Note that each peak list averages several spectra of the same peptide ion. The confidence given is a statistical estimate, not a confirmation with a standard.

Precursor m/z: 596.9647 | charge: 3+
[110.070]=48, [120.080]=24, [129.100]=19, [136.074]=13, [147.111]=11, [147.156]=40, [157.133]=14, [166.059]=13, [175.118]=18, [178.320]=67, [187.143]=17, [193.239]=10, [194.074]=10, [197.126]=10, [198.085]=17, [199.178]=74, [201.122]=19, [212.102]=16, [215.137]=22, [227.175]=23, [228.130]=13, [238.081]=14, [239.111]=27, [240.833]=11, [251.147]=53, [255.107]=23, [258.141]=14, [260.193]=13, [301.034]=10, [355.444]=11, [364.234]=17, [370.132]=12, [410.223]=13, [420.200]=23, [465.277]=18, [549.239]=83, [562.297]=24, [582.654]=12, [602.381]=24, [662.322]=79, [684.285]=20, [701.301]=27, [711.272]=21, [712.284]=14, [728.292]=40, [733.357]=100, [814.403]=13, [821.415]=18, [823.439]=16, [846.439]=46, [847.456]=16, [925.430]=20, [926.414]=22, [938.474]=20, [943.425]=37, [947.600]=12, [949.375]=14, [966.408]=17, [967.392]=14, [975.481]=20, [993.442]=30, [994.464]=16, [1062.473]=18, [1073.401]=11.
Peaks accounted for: 175.12 y(1) | 420.20 y(3) | 549.24 y(4) | 662.32 y(5) | 733.36 y(6) | 846.44 y(7) | 975.48 y(8) | 215.14 b(2) | 701.30 b(7) | 943.43 b(9) | 197.13 b(2)-H2O | 187.14 a(2) | 847.46 y(7) iso1
Peptide call: LTEANGDIELAIENMR
Est. probability: 0.99
Competing matches: n/a
Modified residues: none; Molecular formula: C74H125N21O28S; Cleavages seen: 9 of 15; Protein: Elongation factor Ts (tsf, P0A6P1); Position in protein: 27-42; Protein's organism: Escherichia coli

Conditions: This sample is of Escherichia coli origin. Fragmentation type: HCD.